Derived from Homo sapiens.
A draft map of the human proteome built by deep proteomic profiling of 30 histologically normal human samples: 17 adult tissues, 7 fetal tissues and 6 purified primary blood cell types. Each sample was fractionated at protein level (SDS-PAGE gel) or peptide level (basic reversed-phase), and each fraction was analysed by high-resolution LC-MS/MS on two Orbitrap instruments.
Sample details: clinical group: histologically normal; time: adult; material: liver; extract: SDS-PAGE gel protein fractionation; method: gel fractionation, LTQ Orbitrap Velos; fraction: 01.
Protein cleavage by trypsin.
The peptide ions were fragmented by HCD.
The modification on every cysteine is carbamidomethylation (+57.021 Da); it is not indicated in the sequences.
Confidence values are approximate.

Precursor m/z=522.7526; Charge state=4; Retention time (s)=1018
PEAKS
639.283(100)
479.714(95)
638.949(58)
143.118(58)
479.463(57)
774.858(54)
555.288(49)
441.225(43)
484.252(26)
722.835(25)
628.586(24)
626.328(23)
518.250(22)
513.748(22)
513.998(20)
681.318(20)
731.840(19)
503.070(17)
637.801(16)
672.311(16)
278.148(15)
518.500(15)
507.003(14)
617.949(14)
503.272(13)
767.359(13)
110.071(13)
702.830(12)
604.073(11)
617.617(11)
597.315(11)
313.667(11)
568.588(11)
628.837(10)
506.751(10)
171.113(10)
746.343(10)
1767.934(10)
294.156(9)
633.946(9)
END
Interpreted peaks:
y4	484.252
y5 +A	555.288
y5(2+)	278.148
y6 +A	626.328
y6(2+)	313.667
y13(2+)	702.830
y14(2+) +S	746.343
y15(2+) +G	774.858
b3 +HGV	294.156
b4 +F	441.225
b6 +VG	597.315
b12(2+)	637.801
b13(2+) +S	681.318
b14(2+) +T	731.840
b15(2+) +A	767.359
b13-H2O(2+)	672.311
b14-H2O(2+)	722.835
precursor-CH4SO(4+)	506.751
precursor-H2O(4+)	518.250
precursor-NH3(4+)	518.500
Imm-H	110.071
precursor-CH4SO(4+) M+1	507.003
Best candidate: HGVFVGSAM[Oxidation]RSESTAAAEHK
Posterior probability: 99%
Modified residues: oxidation on M9
Elemental formula: C87H138N28O30S
Calculated monoisotopic mass: 2086.9854 Da
Precursor mass error: -2.0 ppm
Cleavages seen: 10 of 19
Protein: Phosphoenolpyruvate carboxykinase [GTP], mitochondrial (PCK2, Q16822)
Location: 470-489
Taxon: Homo sapiens
Measured neutral mass: 2086.981 Da